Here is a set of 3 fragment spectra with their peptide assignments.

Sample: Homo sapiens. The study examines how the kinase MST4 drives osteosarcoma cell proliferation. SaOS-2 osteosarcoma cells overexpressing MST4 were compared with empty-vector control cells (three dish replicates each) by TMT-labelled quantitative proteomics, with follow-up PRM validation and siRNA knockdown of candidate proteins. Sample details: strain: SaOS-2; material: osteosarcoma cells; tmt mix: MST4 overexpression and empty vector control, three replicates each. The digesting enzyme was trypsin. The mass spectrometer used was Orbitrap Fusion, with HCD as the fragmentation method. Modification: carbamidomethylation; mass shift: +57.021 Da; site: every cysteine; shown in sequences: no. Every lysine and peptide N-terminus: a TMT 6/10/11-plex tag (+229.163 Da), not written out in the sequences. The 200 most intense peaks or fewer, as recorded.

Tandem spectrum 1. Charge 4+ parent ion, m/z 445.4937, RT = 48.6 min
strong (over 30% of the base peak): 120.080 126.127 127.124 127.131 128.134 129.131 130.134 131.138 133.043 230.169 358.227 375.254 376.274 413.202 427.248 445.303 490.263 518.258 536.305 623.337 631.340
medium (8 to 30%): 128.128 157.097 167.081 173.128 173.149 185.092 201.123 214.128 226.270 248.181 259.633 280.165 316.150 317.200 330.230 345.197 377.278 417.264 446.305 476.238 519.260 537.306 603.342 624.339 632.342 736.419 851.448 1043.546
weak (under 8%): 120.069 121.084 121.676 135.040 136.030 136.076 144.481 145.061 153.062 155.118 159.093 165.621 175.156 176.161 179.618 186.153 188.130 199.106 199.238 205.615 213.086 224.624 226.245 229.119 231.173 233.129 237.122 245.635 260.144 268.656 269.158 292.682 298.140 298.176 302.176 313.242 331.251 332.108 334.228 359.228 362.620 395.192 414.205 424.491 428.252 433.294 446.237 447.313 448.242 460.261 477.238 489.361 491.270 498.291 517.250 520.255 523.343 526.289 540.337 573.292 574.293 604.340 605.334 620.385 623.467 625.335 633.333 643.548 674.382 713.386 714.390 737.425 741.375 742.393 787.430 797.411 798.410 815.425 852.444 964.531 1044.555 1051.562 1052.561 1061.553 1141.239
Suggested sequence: QCLPSLDLSCK
Estimated probability: 0.99
Elemental formula: C70[13C]8H133N17[15N]2O23S2
Calculated mass: 1777.9472 Da
Intensity explained: 66%
From protein: DNA-dependent protein kinase catalytic subunit (PRKDC, P78527)
What each peak is: tag reporter 126.127, tag reporter 127.124, tag reporter 127.131, tag reporter 128.128, tag reporter 128.134, tag reporter 129.131, tag reporter 130.134, tag reporter 131.138, imm. C(cam) 133.043, PS-CO internal 157.097, PS-H2O internal 167.081, SL-CO internal 173.128, PS internal 185.092, SL internal 201.123, LD internal 229.119, tag ion 230.169, tag ion isotope 231.173, y2-NH3 2+ 260.144, y2 2+ 268.656, y2 2+ isotope 269.158, LPS-H2O internal 280.165, SLD-H2O internal 298.140, LPS internal 298.176, SLD internal 316.150, a1 330.230, b1 358.227, b1 isotope 359.228, y1 376.274, y1 isotope 377.278, PSLD internal 413.202, PSLD internal isotope 414.205, a2 490.263, a2 isotope 491.270, b2 518.258, b2 isotope 519.260, y7 2+ 526.289, y2 536.305, y2 isotope 537.306, a3 603.342, a3 isotope 604.340, y3 623.337, y3 isotope 624.339, b3 631.340, b3 isotope 632.342, y4 736.419, y4 isotope 737.425, a5 787.430, b5-H2O 797.411, b5-H2O isotope 798.410, b5 815.425, y5 851.448, y5 isotope 852.444, y6 964.531, b7 1043.546, b7 isotope 1044.555, y7 1051.562, y7 isotope 1052.561

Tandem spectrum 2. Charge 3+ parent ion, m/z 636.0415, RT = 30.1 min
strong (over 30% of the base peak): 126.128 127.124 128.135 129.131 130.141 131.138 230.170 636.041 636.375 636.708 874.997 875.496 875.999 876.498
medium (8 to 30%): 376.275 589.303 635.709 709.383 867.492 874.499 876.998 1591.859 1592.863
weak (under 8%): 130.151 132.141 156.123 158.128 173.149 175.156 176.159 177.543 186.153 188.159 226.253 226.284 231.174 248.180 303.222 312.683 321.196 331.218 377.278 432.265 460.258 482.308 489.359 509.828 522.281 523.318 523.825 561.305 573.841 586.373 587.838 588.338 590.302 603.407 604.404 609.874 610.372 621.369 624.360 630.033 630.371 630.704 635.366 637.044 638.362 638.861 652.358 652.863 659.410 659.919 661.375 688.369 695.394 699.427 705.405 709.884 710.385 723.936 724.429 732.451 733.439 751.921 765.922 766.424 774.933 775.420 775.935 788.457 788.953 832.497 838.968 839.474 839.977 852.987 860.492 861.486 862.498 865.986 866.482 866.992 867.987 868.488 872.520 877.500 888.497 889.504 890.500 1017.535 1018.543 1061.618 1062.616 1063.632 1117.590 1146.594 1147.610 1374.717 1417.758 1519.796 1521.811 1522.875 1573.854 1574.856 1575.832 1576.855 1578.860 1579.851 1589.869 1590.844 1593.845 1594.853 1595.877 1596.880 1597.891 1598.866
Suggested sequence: TEEVKEENLK
Estimated probability: 0.99
Elemental formula: C75[13C]12H147N16[15N]3O27
Calculated mass: 1905.1027 Da
Intensity explained: 67%
From protein: WD repeat and HMG-box DNA-binding protein 1 (WDHD1, O75717)
What each peak is: tag reporter 126.128, tag reporter 127.124, tag reporter 128.135, tag reporter 129.131, tag reporter 130.141, tag reporter 131.138, tag reporter isotope 132.141, tag ion 230.170, tag ion isotope 231.174, a1 303.222, b1 331.218, y1 376.275, y1 isotope 377.278, a2 432.265, b2 460.258, y2 489.359, b5 2+ 523.318, b5 2+ isotope 523.825, a3 561.305, y3-NH3 586.373, b6 2+ 587.838, b6 2+ isotope 588.338, b3 589.303, b3 isotope 590.302, y3 603.407, y3 isotope 604.404, y6 2+ 609.874, y6 2+ isotope 610.372, prec-H2O 3+ 630.033, prec-H2O 3+ isotope 630.371, prec-H2O 3+ 2nd isotope 630.704, prec 3+ 636.041, prec 3+ isotope 636.375, prec 3+ 2nd isotope 636.708, prec 3+ 3rd isotope 637.044, b7 2+ 652.358, b7 2+ isotope 652.863, y7 2+ 659.410, b4 688.369, b8 2+ 709.383, b8 2+ isotope 709.884, b8 2+ 2nd isotope 710.385, y8 2+ 723.936, y4 732.451, b9 2+ 765.922, b9 2+ isotope 766.424, y9 2+ 788.457, y9 2+ isotope 788.953, y5 861.486, b8 1417.758

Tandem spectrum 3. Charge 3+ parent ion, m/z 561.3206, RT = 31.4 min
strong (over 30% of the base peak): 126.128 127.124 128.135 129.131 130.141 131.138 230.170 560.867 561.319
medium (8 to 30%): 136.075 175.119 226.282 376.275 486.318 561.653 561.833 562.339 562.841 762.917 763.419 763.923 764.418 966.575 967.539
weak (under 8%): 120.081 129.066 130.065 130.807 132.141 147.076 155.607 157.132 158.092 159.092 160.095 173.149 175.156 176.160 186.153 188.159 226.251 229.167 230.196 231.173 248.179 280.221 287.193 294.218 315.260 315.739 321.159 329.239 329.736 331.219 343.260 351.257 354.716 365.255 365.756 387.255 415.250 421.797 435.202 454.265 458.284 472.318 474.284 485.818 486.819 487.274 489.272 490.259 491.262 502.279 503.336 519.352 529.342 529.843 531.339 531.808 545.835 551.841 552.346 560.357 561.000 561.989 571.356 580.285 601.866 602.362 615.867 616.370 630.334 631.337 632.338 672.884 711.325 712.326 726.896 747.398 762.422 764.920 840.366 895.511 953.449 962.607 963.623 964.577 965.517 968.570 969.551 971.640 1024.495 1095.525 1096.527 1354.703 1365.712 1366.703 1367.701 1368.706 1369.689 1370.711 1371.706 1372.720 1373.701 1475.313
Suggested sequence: KAALEMQNYR
Estimated probability: 0.99
Elemental formula: C68[13C]8H126N18[15N]2O20S
Calculated mass: 1680.9387 Da
Intensity explained: 62%
From protein: Protein Smaug homolog 2 (SAMD4B, Q5PRF9)
What each peak is: tag reporter 126.128, tag reporter 127.124, tag reporter 128.135, tag reporter 129.131, tag reporter 130.141, tag reporter 131.138, tag reporter isotope 132.141, imm. Y 136.075, y1-NH3 158.092, y1 175.119, tag ion 230.170, tag ion isotope 231.173, b1 2+ 294.218, y2-NH3 321.159, b2 2+ 329.736, b3 2+ 365.255, b3 2+ isotope 365.756, b4 2+ 421.797, y3-NH3 435.202, b5 2+ 486.318, b5 2+ isotope 486.819, b6 2+ 551.841, b6 2+ isotope 552.346, prec 3+ 561.319, prec 3+ isotope 561.653, prec 3+ 2nd isotope 561.989, y4 580.285, b7 2+ 615.867, b7 2+ isotope 616.370, b8 2+ 672.884, y5 711.325, y5 isotope 712.326, y6 840.366, y7 953.449, b5 971.640, y8 1024.495, y9 1095.525, y9 isotope 1096.527